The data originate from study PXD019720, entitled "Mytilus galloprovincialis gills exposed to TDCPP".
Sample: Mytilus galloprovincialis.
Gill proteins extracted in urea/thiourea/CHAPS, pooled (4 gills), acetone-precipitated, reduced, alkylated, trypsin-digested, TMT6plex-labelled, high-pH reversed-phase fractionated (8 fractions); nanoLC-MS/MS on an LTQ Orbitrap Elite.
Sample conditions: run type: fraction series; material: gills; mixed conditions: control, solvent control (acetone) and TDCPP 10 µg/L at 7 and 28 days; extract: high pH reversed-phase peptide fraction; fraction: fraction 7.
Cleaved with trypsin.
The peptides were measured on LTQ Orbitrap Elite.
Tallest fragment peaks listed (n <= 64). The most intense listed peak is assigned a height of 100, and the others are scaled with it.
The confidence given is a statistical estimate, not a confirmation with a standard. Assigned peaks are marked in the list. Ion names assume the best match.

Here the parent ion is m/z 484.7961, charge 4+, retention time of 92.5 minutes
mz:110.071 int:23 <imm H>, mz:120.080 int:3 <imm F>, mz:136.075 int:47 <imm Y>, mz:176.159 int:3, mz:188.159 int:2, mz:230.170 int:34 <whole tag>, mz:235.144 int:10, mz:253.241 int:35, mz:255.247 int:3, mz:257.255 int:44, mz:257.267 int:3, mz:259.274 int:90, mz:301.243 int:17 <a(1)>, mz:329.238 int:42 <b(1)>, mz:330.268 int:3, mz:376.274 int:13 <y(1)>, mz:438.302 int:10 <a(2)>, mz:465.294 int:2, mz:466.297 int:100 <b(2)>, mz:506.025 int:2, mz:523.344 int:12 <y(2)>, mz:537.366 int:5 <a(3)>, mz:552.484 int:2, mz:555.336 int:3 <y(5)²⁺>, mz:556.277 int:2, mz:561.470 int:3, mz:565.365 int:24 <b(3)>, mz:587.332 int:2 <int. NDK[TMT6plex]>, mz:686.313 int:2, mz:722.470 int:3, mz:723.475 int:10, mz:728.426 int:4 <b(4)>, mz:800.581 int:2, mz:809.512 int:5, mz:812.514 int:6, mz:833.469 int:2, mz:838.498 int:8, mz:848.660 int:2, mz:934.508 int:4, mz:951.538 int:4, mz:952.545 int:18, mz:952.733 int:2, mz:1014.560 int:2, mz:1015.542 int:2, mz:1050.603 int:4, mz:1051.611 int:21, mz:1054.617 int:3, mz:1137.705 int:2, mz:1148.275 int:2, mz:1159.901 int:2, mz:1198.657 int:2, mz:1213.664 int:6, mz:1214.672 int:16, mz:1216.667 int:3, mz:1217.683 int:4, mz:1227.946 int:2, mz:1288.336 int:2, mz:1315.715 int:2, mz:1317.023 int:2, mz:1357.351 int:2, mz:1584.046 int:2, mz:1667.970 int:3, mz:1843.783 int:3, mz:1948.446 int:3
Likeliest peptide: [TMT6plex]-VHVYVNDK[TMT6plex]FK[TMT6plex] - 99%
Modified residues: a TMT 6/10/11-plex tag on the N-terminus, a TMT 6/10/11-plex tag on K8 and a TMT 6/10/11-plex tag on K10 | Calculated monoisotopic mass: 1935.1551 Da | Precursor error: +0.1 ppm | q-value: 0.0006 | Neutral mass: 1935.155 Da